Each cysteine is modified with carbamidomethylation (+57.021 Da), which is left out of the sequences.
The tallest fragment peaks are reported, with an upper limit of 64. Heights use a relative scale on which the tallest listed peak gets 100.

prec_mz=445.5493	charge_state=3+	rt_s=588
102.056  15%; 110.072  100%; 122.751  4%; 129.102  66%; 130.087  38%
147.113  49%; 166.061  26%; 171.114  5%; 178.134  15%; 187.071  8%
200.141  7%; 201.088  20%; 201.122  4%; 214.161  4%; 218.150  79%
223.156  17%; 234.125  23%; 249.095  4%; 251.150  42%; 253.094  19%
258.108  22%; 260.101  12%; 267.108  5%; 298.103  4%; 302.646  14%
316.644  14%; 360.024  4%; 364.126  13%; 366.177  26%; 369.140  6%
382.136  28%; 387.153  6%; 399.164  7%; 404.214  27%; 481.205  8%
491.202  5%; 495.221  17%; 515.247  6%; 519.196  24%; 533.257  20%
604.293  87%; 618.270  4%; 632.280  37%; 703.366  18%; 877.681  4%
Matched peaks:
- 147.113: y1
- 218.150: y2
- 404.214: y4
- 533.257: y5
- 604.293: y6
- 703.366: y7
- 251.150: b2
- 366.177: b3
- 495.221: b4
- 632.280: b5
- 316.644: b5^2
- 129.102: y1-H2O
- 130.087: y1-NH3
- 200.141: y2-H2O
- 201.122: y2-NH3
- 515.247: y5-H2O
- 223.156: a2
- 171.114: int(VA)
- 187.071: int(EG)
- 201.088: int(AE)
- 253.094: int(HD)
- 258.108: int(AEG)
- 267.108: int(EH)
- 364.126: int(HDE-H2O)
- 382.136: int(HDE)
- 387.153: int(AEGE)
- 481.205: int(DEHV)
- 519.196: int(HDEH)
- 102.056: imm(E)
- 110.072: imm(H)
Peptide: LHDEHVAEGEAK
Confidence: 0.99
PTMs: none; Chemical formula: C56H87N17O21; Calculated monoisotopic mass: 1333.6262 Da; Error: -0.1 ppm; Bond coverage: 9 of 11; Precursor neutral mass: 1333.626 Da

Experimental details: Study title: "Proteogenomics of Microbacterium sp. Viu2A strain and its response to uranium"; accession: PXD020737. Species: Microbacterium sp. Experimental condition: strain: Viu2A. Digestion: trypsin. The mass spectrometer was Q Exactive HF.